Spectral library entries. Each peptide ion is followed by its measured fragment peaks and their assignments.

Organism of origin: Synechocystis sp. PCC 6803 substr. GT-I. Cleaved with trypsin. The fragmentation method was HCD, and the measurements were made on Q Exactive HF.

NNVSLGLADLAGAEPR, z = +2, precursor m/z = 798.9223
{120.08, 11%} {136.08, 18%} {157.13, 11%}(int LA-CO) {173.06, 13%} {173.09, 5%}(int AE-CO) {175.12, 11%}(y1) {184.07, 7%} {185.13, 7%}(int LA) {201.09, 15%}(int AE) {201.12, 5%}(int SL)
{212.07, 13%}(b2-NH3) {226.12, 9%} {229.09, 69%}(b2) {229.12, 8%}(int DL) {244.09, 26%} {254.11, 8%} {261.12, 5%} {272.12, 29%} {272.17, 30%}(y2) {276.17, 5%}
{300.15, 15%}(int LAD) {303.18, 17%} {311.14, 9%}(b3-NH3) {328.11, 5%} {328.16, 36%}(b3) {338.18, 13%} {339.20, 7%} {367.20, 8%} {371.19, 6%}(int ADLA) {380.16, 7%}
{385.21, 5%} {397.18, 14%}(b4-H2O) {398.16, 5%}(b4-NH3) {415.19, 8%}(b4) {426.17, 16%} {446.27, 25%} {482.22, 24%} {500.24, 18%} {529.27, 14%}(y5) {539.25, 5%}
{560.28, 9%} {561.30, 5%} {595.80, 8%} {600.31, 15%}(y6) {613.32, 7%} {658.35, 100%} {707.35, 5%} {713.40, 18%}(y7) {773.38, 9%} {828.42, 18%}(y8)
{887.42, 34%} {899.46, 36%}(y9) {986.49, 48%} {1012.54, 12%}(y10) {1022.53, 7%} {1023.53, 8%} {1069.56, 64%}(y11) {1099.58, 19%} {1182.65, 24%}(y12) {1190.60, 24%}
{1214.60, 33%} {1269.68, 58%}(y13) {1327.69, 7%} {1368.75, 6%}(y14)
Match confidence: high, 99%